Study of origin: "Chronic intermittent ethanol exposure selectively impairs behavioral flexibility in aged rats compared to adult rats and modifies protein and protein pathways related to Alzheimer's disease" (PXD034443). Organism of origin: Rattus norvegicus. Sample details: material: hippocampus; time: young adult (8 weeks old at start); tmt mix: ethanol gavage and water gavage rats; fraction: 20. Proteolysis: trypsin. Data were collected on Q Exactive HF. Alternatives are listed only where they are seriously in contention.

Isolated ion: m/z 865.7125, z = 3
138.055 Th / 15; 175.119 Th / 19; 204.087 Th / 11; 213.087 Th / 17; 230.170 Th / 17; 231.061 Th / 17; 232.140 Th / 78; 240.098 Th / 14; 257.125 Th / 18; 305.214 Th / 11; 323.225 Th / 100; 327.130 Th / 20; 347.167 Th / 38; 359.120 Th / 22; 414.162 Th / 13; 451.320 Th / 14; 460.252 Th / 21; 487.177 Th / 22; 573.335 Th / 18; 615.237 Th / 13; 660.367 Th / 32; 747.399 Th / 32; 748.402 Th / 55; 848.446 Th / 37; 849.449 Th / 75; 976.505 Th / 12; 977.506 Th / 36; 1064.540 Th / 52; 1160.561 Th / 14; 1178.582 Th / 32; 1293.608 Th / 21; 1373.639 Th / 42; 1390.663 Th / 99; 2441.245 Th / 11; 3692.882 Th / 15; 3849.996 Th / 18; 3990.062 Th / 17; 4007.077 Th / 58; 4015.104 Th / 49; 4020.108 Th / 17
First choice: DDQQQGASMGTSPDNSQTSSLIDGR, 0.99
PTMs: none | Precursor error: +0.2 ppm | Explained intensity: 35% | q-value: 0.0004
Peaks accounted for: 232.140 [y2], 347.167 [y3], 848.446 [y8], 747.399 [y7], 660.367 [y6], 487.177 [b4], 359.120 [b3], 460.252 [y4], 327.130 [internal-PDN], 175.119 [y1], 257.125 [internal-QGA], 573.335 [y5], 231.061 [b2], 1160.561 [y11-NH3], 414.162 [internal-SPDN], 615.237 [b5], 976.505 [y9]